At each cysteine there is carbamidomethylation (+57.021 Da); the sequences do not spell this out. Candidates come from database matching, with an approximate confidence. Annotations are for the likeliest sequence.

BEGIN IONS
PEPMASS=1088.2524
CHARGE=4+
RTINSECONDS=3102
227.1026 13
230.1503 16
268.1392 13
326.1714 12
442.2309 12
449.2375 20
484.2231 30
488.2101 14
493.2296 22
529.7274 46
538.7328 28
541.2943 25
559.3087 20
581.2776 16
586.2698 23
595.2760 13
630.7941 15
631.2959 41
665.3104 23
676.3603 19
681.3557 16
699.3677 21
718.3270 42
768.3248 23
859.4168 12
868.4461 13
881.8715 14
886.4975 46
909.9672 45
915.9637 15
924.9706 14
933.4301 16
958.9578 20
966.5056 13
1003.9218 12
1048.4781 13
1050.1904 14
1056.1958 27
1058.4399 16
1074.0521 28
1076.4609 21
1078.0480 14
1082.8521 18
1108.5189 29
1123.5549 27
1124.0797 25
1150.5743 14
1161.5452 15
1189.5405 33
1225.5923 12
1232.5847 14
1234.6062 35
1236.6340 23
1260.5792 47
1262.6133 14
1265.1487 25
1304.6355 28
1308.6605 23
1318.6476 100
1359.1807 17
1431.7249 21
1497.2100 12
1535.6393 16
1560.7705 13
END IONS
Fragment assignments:
- 227.1026: internal-PE
- 268.1392: b(2)
- 326.1714: internal-PEV
- 488.2101: b(8)++
- 529.7274: b(9)-H2O++
- 538.7328: b(9)++
- 586.2698: b(10)-H2O++
- 595.2760: b(10)++
- 630.7941: b(11)++
- 631.2959: b(5)
- 676.3603: y(6)
- 718.3270: b(6)
- 768.3248: b(13)++
- 881.8715: b(16)-H2O++
- 886.4975: y(8)
- 909.9672: y(16)-H3PO4++
- 958.9578: y(16)++
- 966.5056: y(17)-H3PO4++
- 1003.9218: b(18)++
- 1058.4399: b(9)-H2O
- 1074.0521: y(19)-H3PO4++
- 1076.4609: b(9)
- 1161.5452: a(10)
- 1189.5405: b(10)
- 1232.5847: a(11)
- 1236.6340: y(22)-H3PO4++
- 1260.5792: b(11)
- 1265.1487: y(23)-H3PO4++
- 1308.6605: y(24)-H3PO4++
- 1359.1807: y(25)-H3PO4++
- 1535.6393: b(13)
Proposed sequence: [Gln->pyro-Glu]-QRPHESPCTLACDTSGPEVSQIPCRPQPQS[Phospho]PLGSQEKK
P(correct): 0.90
Not ruled out: nothing close
Molecular formula: C177H286N55O65PS3; Calculated monoisotopic mass: 4348.9665 Da; Precursor mass error: +3.2 ppm; Share of listed intensity explained: 51%; Bond coverage: 12 of 37; Protein: BTB/POZ domain-containing protein 8 (Btbd8, D3YUB6); Precursor neutral mass: 4348.980 Da

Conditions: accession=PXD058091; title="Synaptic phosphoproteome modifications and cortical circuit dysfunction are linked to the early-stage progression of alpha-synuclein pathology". The biological source of the sample is Mus musculus. Digestion protease: trypsin. Instrument and fragmentation method: Orbitrap Fusion Lumos, HCD.